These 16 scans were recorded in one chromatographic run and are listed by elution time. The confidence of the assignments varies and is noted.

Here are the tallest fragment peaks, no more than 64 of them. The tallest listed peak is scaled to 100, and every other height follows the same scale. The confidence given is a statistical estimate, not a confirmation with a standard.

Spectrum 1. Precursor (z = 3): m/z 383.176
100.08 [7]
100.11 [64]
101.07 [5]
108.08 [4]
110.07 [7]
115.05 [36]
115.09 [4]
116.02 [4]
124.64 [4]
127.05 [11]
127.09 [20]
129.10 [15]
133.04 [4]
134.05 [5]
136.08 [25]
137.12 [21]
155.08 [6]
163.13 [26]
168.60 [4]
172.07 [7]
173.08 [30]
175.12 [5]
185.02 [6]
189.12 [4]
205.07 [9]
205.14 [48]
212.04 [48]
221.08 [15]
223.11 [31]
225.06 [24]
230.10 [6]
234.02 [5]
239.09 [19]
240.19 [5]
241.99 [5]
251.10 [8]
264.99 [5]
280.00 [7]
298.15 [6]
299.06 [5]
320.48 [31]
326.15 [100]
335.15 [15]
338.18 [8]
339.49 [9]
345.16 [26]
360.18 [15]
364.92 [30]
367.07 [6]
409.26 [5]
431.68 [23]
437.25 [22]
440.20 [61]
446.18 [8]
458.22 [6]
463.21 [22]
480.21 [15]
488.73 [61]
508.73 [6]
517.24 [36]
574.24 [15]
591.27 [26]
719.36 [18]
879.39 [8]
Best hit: GGGPC(cam)KQQC(cam)R, 0.99
Mods: carbamidomethylation on C5 and carbamidomethylation on C9
Formula: C43H74N18O15S2
Bond coverage: 8 of 9
Protein: Fibulin-1 (FBLN1, P23142)
Order taken from the database: none
Fragment assignments: 175.12: y1, 335.15: y2, 463.21: y3, 591.27: y4, 719.36: y5, 360.18: y5^2, 879.39: y6, 440.20: y6^2, 488.73: y7^2, 326.15: y7^3, 517.24: y8^2, 345.16: y8^3, 115.05: b2, 172.07: b3, 446.18: y3-NH3, 574.24: y4-NH3, 431.68: y6-NH3^2, 480.21: y7-NH3^2, 508.73: y8-NH3^2, 101.07: imm Q, 133.04: imm C(cam)

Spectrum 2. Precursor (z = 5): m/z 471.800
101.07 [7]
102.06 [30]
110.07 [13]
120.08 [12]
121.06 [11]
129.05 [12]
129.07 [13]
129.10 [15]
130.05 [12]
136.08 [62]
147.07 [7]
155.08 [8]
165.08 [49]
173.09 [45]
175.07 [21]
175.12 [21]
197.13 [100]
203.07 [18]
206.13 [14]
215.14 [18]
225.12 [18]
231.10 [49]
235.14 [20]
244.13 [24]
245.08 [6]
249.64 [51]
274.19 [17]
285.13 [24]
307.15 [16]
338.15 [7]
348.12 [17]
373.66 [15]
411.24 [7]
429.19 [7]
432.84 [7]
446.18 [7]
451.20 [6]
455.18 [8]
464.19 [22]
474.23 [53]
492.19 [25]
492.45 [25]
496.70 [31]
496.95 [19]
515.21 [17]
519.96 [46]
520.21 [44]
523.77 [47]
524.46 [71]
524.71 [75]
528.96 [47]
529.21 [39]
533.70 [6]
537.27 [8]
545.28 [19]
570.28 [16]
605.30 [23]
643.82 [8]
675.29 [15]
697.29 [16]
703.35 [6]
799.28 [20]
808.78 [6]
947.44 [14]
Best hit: ELEEC(cam)QRNHEGDEDDSHVR as its M+1 isotope, 0.40; or ELEEC(cam)QRN(deam)HEGDEDDSHVR, 0.30; or ELEEC(cam)Q(deam)RNHEGDEDDSHVR, 0.20
Protein: E3 ubiquitin-protein ligase CHIP (STUB1, Q9UNE7)
Fragment assignments for the leading candidate: 175.12: y1, 274.19: y2, 411.24: y3, 206.13: y3^2, 249.64: y4^2, 307.15: y5^2, 429.19: y7^2, 515.21: y9^2, 225.12: b2-H2O, 102.06: a1, 215.14: a2, 101.07: imm Q, 110.07: imm H

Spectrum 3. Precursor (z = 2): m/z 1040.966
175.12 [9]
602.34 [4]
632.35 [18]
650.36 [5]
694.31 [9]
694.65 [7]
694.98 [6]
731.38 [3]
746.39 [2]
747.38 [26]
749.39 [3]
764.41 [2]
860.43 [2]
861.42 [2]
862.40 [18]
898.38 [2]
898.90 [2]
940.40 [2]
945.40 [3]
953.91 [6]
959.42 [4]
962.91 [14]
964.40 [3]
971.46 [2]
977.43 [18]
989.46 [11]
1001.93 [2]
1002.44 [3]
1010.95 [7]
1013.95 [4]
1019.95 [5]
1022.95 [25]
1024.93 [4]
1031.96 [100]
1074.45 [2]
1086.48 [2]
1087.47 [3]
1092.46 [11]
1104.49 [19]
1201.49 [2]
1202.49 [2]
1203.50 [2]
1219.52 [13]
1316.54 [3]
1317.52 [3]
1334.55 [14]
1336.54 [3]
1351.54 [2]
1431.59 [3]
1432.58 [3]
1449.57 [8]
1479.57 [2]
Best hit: IAYQRN(deam)DDDEEEAARER, 0.99
Mods: deamidation on N6
Formula: C83H129N27O36
Bond coverage: 9 of 16
Protein: Caldesmon (CALD1, Q05682)
Order taken from the database: I1-R5, A13-E16
Fragment assignments: 175.12: y1, 602.34: y5, 731.38: y6, 860.43: y7, 989.46: y8, 1104.49: y9, 1219.52: y10, 1334.55: y11, 1449.57: y12, 632.35: b5, 747.38: b6, 862.40: b7, 977.43: b8, 1092.46: b9, 1479.57: b12, 953.91: b16^2, 971.46: y8-H2O, 1086.48: y9-H2O, 1087.47: y9-NH3, 1202.49: y10-NH3, 1316.54: y11-H2O, 1317.52: y11-NH3, 959.42: b8-H2O, 1074.45: b9-H2O, 1203.50: b10-H2O, 1031.96: precursor-H2O^2

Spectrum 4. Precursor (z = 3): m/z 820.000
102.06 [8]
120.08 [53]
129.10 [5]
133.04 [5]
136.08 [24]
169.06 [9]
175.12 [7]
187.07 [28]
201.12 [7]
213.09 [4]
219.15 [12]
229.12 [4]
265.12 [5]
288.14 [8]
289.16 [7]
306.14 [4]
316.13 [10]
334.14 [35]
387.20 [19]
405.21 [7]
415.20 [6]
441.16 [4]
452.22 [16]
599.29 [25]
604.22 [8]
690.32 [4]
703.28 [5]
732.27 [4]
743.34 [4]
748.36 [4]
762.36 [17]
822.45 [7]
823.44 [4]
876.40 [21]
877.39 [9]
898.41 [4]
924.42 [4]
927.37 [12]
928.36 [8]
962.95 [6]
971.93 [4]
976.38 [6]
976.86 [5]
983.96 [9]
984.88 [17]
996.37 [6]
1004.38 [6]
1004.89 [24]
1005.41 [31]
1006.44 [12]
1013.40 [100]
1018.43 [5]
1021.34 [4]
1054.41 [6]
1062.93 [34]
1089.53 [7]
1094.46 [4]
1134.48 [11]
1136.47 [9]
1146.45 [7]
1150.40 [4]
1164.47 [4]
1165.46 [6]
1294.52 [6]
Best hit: EGFVGN(deam)RC(cam)DQC(cam)EENYFYNR, 0.95
Mods: deamidation on N6, carbamidomethylation on C8 and carbamidomethylation on C11
Formula: C103H144N30O37S2
Bond coverage: 13 of 18
Protein: Laminin subunit gamma-1 (LAMC1, P11047)
Order taken from the database: E1-G2, R7-Q10
Fragment assignments: 175.12: y1, 289.16: y2, 452.22: y3, 599.29: y4, 762.36: y5, 876.40: y6, 1134.48: y8, 1294.52: y9, 927.37: y13^2, 984.88: y14^2, 1013.40: y15^2, 1062.93: y16^2, 1136.47: y17^2, 187.07: b2, 334.14: b3, 1164.47: b10, 703.28: y10-NH3^2, 976.38: y14-NH3^2, 1004.38: y15-H2O^2, 1004.89: y15-NH3^2, 1054.41: y16-NH3^2, 169.06: b2-H2O, 316.13: b3-H2O, 415.20: b4-H2O, 743.34: b7-H2O, 102.06: a1, 306.14: a3, 120.08: imm F, 133.04: imm C(cam), 136.08: imm Y

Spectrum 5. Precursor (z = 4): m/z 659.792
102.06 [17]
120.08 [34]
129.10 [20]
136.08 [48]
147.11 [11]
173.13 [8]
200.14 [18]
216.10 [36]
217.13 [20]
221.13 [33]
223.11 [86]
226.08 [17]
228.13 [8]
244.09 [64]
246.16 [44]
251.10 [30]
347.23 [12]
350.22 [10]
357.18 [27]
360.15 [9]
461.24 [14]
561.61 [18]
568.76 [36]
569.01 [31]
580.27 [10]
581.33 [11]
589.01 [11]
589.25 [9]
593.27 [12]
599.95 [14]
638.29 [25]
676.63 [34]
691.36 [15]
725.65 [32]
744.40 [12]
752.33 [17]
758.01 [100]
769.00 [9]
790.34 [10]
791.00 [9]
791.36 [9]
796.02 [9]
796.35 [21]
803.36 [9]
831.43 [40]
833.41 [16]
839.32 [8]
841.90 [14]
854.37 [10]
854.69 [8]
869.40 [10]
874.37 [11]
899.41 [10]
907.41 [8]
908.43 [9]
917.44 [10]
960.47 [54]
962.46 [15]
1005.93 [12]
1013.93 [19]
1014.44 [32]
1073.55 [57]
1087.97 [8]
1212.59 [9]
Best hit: SYNPFDDDGEDEGARPAPWRDAR, 0.90
Mods: none
Formula: C112H158N34O41
Bond coverage: 9 of 22
Protein: Synaptosomal-associated protein 29 (SNAP29, O95721)
Order taken from the database: S1-Y2, G9-D11, E12-D21, A22-R23
Fragment assignments: 246.16: y2, 691.36: y12^2, 461.24: y12^3, 841.90: y15^2, 561.61: y15^3, 899.41: y16^2, 599.95: y16^3, 638.29: y17^3, 1014.44: y18^2, 676.63: y18^3, 1087.97: y19^2, 725.65: y19^3, 758.01: y20^3, 568.76: y20^4, 796.02: y21^3, 251.10: b2, 839.32: b7, 1005.93: y18-NH3^2, 223.11: a2, 360.15: internal PFD, 102.06: imm E, 120.08: imm F, 136.08: imm Y, 569.01: y20^4 iso1, 796.35: y21^3 iso1

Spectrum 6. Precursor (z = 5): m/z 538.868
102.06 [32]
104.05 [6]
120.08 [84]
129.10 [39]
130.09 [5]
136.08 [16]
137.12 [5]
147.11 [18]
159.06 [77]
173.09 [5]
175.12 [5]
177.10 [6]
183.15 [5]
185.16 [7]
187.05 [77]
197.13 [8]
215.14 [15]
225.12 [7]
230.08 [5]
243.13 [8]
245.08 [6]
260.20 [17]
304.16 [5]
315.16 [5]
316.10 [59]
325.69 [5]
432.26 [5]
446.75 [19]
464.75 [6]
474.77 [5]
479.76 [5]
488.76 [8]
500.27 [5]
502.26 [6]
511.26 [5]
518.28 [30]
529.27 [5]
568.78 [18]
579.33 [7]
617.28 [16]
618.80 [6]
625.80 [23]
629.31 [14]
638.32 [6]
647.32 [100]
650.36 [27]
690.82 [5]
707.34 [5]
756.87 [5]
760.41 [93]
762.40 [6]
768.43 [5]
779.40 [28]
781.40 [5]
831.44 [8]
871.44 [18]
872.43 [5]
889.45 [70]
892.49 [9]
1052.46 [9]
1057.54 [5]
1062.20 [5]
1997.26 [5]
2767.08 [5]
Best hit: IKTADRQYMEGFNDELEAFKER, 0.95
Mods: none
Formula: C117H180N32O39S
Bond coverage: 13 of 21
Protein: Hsp90 co-chaperone Cdc37 (CDC37, Q16543)
Order taken from the database: I1-Y8, M9-E10
Fragment assignments: 175.12: y1, 304.16: y2, 432.26: y3, 579.33: y4, 650.36: y5, 325.69: y5^2, 779.40: y6, 892.49: y7, 446.75: y7^2, 511.26: y8^2, 568.78: y9^2, 625.80: y10^2, 488.76: b8^2, 618.80: b10^2, 647.32: b11^2, 502.26: y8-H2O^2, 617.28: y10-NH3^2, 690.82: y11-NH3^2, 479.76: b8-H2O^2, 638.32: b11-H2O^2, 102.06: imm E, 104.05: imm M, 120.08: imm F, 136.08: imm Y

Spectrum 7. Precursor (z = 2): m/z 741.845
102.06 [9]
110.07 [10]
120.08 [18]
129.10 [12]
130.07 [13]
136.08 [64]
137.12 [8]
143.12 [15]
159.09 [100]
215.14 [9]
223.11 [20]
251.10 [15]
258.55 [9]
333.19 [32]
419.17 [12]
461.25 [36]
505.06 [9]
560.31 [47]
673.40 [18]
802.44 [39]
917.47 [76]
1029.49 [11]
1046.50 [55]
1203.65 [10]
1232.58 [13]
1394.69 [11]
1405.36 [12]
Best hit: YSWQ(deam)DEIVQGTR, 0.99
Mods: deamidation on Q4
Formula: C65H95N17O23
Bond coverage: 8 of 11
Protein: Synemin (SYNM, O15061)
Order taken from the database: Y1-S2, G10-R12
Fragment assignments: 333.19: y3, 461.25: y4, 560.31: y5, 673.40: y6, 802.44: y7, 917.47: y8, 1046.50: y9, 1232.58: y10, 251.10: b2, 1029.49: y9-NH3, 419.17: b3-H2O, 223.11: a2, 102.06: imm E, 136.08: imm Y, 159.09: imm W

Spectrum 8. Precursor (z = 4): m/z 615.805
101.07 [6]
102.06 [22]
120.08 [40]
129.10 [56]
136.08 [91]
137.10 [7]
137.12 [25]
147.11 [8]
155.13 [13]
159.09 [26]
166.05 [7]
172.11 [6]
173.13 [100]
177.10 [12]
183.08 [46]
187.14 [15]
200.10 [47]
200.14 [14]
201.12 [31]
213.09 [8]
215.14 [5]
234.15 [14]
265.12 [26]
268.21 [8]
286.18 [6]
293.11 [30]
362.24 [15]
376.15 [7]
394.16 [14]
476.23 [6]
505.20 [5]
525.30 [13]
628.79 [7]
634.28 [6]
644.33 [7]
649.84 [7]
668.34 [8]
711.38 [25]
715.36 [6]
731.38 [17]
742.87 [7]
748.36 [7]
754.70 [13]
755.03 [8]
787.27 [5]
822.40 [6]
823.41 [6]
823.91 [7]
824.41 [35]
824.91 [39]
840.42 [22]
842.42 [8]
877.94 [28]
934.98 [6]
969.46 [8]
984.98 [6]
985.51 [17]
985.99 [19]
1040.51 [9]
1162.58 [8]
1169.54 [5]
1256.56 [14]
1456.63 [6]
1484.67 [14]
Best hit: AQYETIAAKN(deam)ISEAEEWYKSK, 0.99
Mods: deamidation on N10
Formula: C110H166N26O38
Bond coverage: 15 of 20
Protein: Desmin (DES, P17661)
Order taken from the database: A1-Q2, Y3-E4, T5-I6, A8-K9, N10-I11
Fragment assignments: 147.11: y1, 234.15: y2, 362.24: y3, 525.30: y4, 711.38: y5, 840.42: y6, 969.46: y7, 1040.51: y8, 1169.54: y9, 1256.56: y10, 628.79: y10^2, 1484.67: y12, 842.42: y14^2, 877.94: y15^2, 984.98: y17^2, 200.10: b2, 129.10: y1-H2O, 823.41: y6-NH3, 476.23: y7-H2O^2, 183.08: b2-NH3, 172.11: a2, 286.18: internal TIA, 376.15: internal YET-H2O, 394.16: internal YET, 101.07: imm Q, 102.06: imm E, 136.08: imm Y, 159.09: imm W

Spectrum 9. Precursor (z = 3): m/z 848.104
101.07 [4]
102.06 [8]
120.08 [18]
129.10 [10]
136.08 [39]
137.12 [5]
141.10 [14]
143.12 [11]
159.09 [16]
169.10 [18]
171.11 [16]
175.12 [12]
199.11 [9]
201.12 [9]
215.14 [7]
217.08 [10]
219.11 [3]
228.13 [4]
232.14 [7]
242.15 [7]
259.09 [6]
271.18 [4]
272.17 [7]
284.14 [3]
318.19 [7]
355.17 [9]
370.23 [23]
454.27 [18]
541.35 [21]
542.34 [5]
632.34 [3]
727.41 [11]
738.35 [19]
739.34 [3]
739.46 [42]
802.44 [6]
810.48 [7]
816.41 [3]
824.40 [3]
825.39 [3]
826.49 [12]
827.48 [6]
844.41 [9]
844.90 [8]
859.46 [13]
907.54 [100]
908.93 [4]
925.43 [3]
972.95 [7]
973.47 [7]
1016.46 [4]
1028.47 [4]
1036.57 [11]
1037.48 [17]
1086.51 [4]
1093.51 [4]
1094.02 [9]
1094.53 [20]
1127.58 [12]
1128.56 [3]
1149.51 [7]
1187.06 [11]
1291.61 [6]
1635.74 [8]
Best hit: AVIEKWVN(deam)GEYSEEPAPTPVLGR, 0.98
Mods: deamidation on N8
Formula: C115H176N28O37
Bond coverage: 10 of 22
Protein: Zinc finger protein castor homolog 1 (CASZ1, Q86V15)
Order taken from the database: A1-V2, I3-W6, V7-E10, Y11-E13, P17-T18, P19-L21
Fragment assignments: 175.12: y1, 232.14: y2, 541.35: y5, 370.23: y7^2, 810.48: y8, 907.54: y9, 454.27: y9^2, 1036.57: y10, 171.11: b2, 727.41: b6, 1127.58: b10, 143.12: a2, 141.10: internal PA-CO, 169.10: internal PA, 199.11: internal PT, 217.08: internal SE, 259.09: internal EE, 102.06: imm E, 136.08: imm Y, 159.09: imm W

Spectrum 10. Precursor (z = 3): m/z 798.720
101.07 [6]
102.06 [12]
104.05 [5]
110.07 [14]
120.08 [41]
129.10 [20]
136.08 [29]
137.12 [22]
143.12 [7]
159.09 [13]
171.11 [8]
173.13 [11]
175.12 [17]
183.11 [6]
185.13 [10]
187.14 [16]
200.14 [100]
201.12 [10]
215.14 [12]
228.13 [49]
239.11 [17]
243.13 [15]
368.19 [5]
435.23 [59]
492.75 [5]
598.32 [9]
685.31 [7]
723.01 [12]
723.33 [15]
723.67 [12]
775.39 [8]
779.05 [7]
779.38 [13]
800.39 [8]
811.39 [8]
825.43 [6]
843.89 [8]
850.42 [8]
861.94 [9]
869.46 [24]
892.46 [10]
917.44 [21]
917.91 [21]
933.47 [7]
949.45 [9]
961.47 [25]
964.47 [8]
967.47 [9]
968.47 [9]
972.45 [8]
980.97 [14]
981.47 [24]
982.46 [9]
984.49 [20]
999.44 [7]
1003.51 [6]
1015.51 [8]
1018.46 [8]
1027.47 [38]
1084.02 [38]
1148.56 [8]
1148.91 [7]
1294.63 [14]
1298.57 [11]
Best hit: NIIGYFEQKDSDN(deam)YRVFER, 0.99
Mods: deamidation on N13
Formula: C107H156N28O35
Bond coverage: 9 of 18
Protein: Endoplasmic reticulum resident protein 44 (ERP44, Q9BS26)
Order taken from the database: N1-I2, G4-Y5, Q8-D12, Y14-V16, F17-E18
Fragment assignments: 175.12: y1, 869.46: y6, 435.23: y6^2, 984.49: y7, 492.75: y7^2, 779.38: y12^2, 843.89: y13^2, 917.44: y14^2, 1027.47: y16^2, 685.31: y16^3, 1084.02: y17^2, 723.01: y17^3, 228.13: b2, 972.45: b16^2, 967.47: y7-NH3, 1018.46: y16-H2O^2, 200.14: a2, 143.12: internal IG-CO, 171.11: internal IG, 101.07: imm Q, 102.06: imm E, 120.08: imm F, 136.08: imm Y

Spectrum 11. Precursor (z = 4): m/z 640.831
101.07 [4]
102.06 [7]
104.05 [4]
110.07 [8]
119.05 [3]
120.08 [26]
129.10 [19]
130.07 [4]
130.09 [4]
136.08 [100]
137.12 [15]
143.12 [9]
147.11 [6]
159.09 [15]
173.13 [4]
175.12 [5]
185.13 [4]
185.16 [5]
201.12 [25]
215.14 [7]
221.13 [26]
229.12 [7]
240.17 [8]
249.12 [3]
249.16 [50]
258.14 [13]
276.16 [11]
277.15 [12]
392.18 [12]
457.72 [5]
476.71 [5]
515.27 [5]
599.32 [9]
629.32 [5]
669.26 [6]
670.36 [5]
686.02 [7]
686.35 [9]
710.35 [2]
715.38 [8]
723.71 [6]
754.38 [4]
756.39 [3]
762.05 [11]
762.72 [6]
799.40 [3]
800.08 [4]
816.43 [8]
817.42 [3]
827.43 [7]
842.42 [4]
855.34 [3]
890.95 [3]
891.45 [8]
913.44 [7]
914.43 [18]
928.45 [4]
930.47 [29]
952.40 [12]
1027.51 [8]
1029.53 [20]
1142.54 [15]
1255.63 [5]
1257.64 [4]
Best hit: YLDIPKM(ox)LDAEDIVNTPKPDEK, 0.90
Mods: oxidation on M7
Formula: C113H182N26O39S
Bond coverage: 6 of 21
Protein: Alpha-actinin-3 (ACTN3, Q08043)
Order taken from the database: Y1-L2, P5-M7, L8-D20
Fragment assignments: 147.11: y1, 276.16: y2, 842.42: y15^2, 686.02: y18^3, 723.71: y19^3, 762.05: y20^3, 277.15: b2, 392.18: b3, 129.10: y1-H2O, 130.09: y1-NH3, 258.14: y2-H2O, 249.16: a2, 102.06: imm E, 104.05: imm M, 136.08: imm Y, 686.35: y18^3 iso1

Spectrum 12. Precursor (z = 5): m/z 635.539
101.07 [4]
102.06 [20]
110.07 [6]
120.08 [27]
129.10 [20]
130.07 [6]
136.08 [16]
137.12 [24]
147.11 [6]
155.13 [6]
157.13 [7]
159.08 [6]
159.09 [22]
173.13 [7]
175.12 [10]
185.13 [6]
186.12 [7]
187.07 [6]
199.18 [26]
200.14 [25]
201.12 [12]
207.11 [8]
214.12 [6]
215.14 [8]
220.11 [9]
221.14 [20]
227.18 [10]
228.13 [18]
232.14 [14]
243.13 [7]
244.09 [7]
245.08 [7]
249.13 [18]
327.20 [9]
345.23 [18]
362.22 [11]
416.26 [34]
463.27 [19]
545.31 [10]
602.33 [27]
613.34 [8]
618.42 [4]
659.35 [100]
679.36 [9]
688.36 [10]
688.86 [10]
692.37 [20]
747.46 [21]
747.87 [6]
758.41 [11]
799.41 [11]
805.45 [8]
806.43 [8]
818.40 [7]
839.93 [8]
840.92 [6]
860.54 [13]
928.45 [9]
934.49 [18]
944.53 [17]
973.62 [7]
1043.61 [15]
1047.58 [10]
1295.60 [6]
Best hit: (carb)-VHLTPEEKTAVNALWGKVNVDAVGGEALGR, 0.90
Mods: carbamylation on the N-terminus
Formula: C139H225N41O44
Bond coverage: 8 of 29
Protein: Hemoglobin subunit delta (HBD, P02042)
Order taken from the database: V1-A22
Fragment assignments: 175.12: y1, 232.14: y2, 345.23: y3, 416.26: y4, 545.31: y5, 602.33: y6, 659.35: y7, 758.41: y8, 214.12: internal VGG, 228.13: internal AVG, 244.09: internal GGE, 102.06: imm E, 110.07: imm H, 159.09: imm W

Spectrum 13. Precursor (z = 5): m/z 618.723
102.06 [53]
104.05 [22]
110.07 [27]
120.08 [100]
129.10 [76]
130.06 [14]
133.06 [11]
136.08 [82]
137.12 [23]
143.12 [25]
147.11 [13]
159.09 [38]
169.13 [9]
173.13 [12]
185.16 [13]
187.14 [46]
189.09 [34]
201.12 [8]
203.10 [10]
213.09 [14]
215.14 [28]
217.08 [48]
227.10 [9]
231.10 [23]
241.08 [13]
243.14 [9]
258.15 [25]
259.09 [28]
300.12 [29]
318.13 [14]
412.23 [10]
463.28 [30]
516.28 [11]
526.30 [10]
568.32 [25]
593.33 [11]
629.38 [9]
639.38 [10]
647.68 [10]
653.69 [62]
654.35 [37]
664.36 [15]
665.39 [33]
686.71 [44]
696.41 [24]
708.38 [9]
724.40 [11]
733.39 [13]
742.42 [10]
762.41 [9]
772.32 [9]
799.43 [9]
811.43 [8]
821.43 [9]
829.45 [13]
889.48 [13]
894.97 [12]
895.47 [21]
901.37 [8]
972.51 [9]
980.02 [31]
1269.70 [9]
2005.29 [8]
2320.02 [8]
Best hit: SETITEEELVGLMNKFVEDTKKGVHQK, 0.99
Mods: none
Formula: C134H221N35O46S
Bond coverage: 13 of 26
Protein: Carbonyl reductase [NADPH] 1 (CBR1, P16152)
Order taken from the database: S1-E2, I4-E8, G11-L12, N14-K15, F16-D19, T20-K21, G23-V24, H25-Q26
Fragment assignments: 147.11: y1, 412.23: y3, 568.32: y5, 696.41: y6, 463.28: y8^2, 708.38: y12^2, 829.45: y14^2, 894.97: y15^2, 980.02: y17^2, 653.69: y17^3, 686.71: y18^3, 724.40: y19^3, 217.08: b2, 318.13: b3, 129.10: y1-H2O, 258.15: y2-NH3, 300.12: b3-H2O, 901.37: b8-H2O, 189.09: a2, 187.14: internal TI-CO, 203.10: internal ET-CO, 213.09: internal ET-H2O, 215.14: internal TI, 231.10: internal ET, 241.08: internal EE-H2O, 259.09: internal EE, 102.06: imm E, 104.05: imm M, 110.07: imm H, 120.08: imm F

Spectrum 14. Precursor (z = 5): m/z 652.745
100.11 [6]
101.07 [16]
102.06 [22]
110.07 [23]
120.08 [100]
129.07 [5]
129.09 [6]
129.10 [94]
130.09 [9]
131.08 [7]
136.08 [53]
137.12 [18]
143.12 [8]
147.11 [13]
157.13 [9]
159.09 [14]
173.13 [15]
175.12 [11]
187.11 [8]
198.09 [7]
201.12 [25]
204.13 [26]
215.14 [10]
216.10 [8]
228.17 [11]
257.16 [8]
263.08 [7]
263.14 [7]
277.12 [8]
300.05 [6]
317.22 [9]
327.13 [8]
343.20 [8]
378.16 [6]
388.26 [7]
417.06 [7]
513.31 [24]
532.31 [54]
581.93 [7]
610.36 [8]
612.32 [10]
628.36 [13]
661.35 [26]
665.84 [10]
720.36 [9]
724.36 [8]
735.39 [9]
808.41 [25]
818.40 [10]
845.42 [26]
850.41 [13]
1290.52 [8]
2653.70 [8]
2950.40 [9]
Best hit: VKDLATVYVDVLKDSGRDYVSQFEGSALGK, 0.90
Mods: none
Formula: C145H231N37O48
Bond coverage: 10 of 29
Protein: Apolipoprotein A-I (APOA1, P02647)
Order taken from the database: V1-K2, L4-T6, V7-Q22, G25-S26
Fragment assignments: 147.11: y1, 204.13: y2, 317.22: y3, 388.26: y4, 532.31: y6, 661.35: y7, 808.41: y8, 228.17: b2, 343.20: b3, 628.36: b6, 129.10: y1-H2O, 130.09: y1-NH3, 187.11: y2-NH3, 610.36: b6-H2O, 173.13: internal TV-CO, 198.09: internal SQ-H2O, 201.12: internal TV, 216.10: internal SQ, 263.14: internal VY, 277.12: internal FE, 101.07: imm Q, 102.06: imm E, 120.08: imm F, 136.08: imm Y

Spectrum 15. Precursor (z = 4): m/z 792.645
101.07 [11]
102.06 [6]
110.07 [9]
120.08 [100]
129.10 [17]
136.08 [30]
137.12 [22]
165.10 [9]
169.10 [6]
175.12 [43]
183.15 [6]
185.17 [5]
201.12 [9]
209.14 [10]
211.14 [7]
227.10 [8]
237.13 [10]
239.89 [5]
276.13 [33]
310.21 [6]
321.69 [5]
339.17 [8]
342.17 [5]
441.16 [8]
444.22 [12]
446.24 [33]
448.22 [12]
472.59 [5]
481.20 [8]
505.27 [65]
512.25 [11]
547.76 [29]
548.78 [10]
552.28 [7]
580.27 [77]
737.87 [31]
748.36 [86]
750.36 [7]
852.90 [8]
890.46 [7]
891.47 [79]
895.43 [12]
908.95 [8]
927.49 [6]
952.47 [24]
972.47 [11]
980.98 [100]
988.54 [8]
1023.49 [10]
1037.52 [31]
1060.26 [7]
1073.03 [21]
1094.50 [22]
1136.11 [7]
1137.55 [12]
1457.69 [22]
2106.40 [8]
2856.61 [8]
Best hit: HVEDVPAFQALGSLNDLQFFRYN(deam)SKDR, 0.90; or HVEDVPAFQALGSLNDLQ(deam)FFRYNSKDR, 0.10
Mods: deamidation on N23
Formula: C142H211N39O44
Bond coverage: 14 of 26
Protein: Zinc-alpha-2-glycoprotein (AZGP1, P25311)
Order taken from the database: H1-V2, E3-D4, L14-D16, L17-N23, S24-D26
Fragment assignments for the leading candidate: 175.12: y1, 505.27: y4, 169.10: y4^3, 737.87: y11^2, 908.95: y14^2, 952.47: y15^2, 980.98: y16^2, 1037.52: y17^2, 1073.03: y18^2, 237.13: b2, 481.20: b4, 580.27: b5, 339.17: b6^2, 748.36: b7, 895.43: b8, 448.22: b8^2, 1023.49: b9, 512.25: b9^2, 547.76: b10^2, 1457.69: y11-NH3, 972.47: y16-NH3^2, 209.14: a2, 552.28: a5, 201.12: internal SL, 276.13: internal FQ, 444.22: internal PAFQ, 101.07: imm Q, 102.06: imm E, 110.07: imm H, 120.08: imm F, 136.08: imm Y

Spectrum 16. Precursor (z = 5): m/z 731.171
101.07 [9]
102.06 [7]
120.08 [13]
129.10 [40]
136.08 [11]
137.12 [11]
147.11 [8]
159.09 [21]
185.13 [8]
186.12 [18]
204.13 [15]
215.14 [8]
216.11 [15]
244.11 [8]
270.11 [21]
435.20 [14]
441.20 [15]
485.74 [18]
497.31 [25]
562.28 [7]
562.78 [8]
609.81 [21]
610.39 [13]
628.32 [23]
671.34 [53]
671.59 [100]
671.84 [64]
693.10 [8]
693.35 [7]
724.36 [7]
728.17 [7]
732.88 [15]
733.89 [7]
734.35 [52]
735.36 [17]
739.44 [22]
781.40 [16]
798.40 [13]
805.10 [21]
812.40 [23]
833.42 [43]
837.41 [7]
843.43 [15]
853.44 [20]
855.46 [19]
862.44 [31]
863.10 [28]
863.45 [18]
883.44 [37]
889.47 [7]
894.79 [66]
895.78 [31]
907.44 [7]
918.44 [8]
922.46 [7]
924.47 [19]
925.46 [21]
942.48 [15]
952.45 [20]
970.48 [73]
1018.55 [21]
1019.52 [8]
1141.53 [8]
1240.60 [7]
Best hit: GWLRDPSASPGDAGEQAIRQILDEAGKVGELC(cam)AGK, 0.90
Mods: carbamidomethylation on C32
Formula: C155H251N47O53S
Bond coverage: 15 of 34
Protein: Vinculin (VCL, P18206)
Order taken from the database: G1-W2, L3-D5, P6-S7, G14-D23, E24-K27, G29-L31, C32-A33
Fragment assignments: 147.11: y1, 204.13: y2, 435.20: y4, 734.35: y7, 833.42: y8, 609.81: y12^2, 781.40: y22^3, 805.10: y23^3, 843.43: y24^3, 862.44: y25^3, 894.79: y26^3, 244.11: b2, 628.32: b5, 812.40: b7, 883.44: b8, 970.48: b9, 485.74: b9^2, 562.78: b11^2, 129.10: y1-H2O, 186.12: y2-H2O, 952.45: b9-H2O, 216.11: a2, 942.48: a9, 185.13: internal AI, 270.11: internal PGD, 101.07: imm Q, 102.06: imm E, 159.09: imm W

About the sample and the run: Source species: Homo sapiens. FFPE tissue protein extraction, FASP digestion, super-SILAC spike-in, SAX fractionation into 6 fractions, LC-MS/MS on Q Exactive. Experimental condition: material: FFPE prostate tissue; extract: whole cell protein extract; method: super-SILAC spike-in, SAX fractionation, Q Exactive. The proteins underwent trypsin digestion. Which fragmentation method? HCD.